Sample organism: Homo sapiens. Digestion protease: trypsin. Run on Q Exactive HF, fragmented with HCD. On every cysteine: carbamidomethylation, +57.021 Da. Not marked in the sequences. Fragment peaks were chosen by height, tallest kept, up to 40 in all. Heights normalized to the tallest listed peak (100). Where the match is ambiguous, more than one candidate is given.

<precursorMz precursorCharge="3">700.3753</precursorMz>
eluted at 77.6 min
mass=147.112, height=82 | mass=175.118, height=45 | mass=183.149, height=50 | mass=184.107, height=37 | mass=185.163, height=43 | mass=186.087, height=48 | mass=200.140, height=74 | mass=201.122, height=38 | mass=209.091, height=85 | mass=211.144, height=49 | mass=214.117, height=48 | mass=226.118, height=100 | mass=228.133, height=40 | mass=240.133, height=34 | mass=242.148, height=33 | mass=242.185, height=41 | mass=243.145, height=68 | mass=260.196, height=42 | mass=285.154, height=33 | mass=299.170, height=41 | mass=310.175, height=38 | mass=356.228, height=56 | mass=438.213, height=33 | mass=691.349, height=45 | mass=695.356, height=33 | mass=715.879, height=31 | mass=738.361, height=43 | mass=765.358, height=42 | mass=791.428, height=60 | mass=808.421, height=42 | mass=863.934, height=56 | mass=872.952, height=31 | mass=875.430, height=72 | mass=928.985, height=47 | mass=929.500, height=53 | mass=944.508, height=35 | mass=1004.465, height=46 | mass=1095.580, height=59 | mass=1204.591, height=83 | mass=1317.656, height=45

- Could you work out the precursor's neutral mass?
  In daltons, 2098.104, from (m/z − 1.00728) × 3.

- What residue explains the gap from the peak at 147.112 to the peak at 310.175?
  Between the peaks lies a gap of 163.063, matching tyrosine (Y), for which the residue mass is 163.063.

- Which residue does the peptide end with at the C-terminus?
  K (lysine).

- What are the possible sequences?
  NKLQGQLLSIEHEVEAYK
Probability: 0.99

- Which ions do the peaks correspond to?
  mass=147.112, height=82 y1+ | mass=175.118, height=45 ? | mass=183.149, height=50 ? | mass=184.107, height=37 ? | mass=185.163, height=43 ? | mass=186.087, height=48 internal QG | mass=200.140, height=74 ? | mass=201.122, height=38 internal LS | mass=209.091, height=85 ? | mass=211.144, height=49 ? | mass=214.117, height=48 ? | mass=226.118, height=100 b2-NH3+ | mass=228.133, height=40 ? | mass=240.133, height=34 ? | mass=242.148, height=33 internal LQ | mass=242.185, height=41 internal KL | mass=243.145, height=68 b2+ | mass=260.196, height=42 ? | mass=285.154, height=33 ? | mass=299.170, height=41 internal LQG | mass=310.175, height=38 y2+ | mass=356.228, height=56 b3+ | mass=438.213, height=33 y7++ | mass=691.349, height=45 ? | mass=695.356, height=33 ? | mass=715.879, height=31 y12++ | mass=738.361, height=43 y6+ | mass=765.358, height=42 ? | mass=791.428, height=60 ? | mass=808.421, height=42 y14++ | mass=863.934, height=56 y15-NH3++ | mass=872.952, height=31 ? | mass=875.430, height=72 y7+ | mass=928.985, height=47 y16++ | mass=929.500, height=53 ? | mass=944.508, height=35 ? | mass=1004.465, height=46 y8+ | mass=1095.580, height=59 ? | mass=1204.591, height=83 y10+ | mass=1317.656, height=45 y11+

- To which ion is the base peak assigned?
  Ion b2-NH3+ is the peak at m/z 226.118: the first 2 residues (NK), charge 1+ after loss of ammonia.

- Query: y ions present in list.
  y1, y2, y6, y7, y8, y10, y11, y12, y14 and y16.

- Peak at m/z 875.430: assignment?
  Peak m/z 875.430 -> y7+: the last 7 residues (HEVEAYK), charge 1+.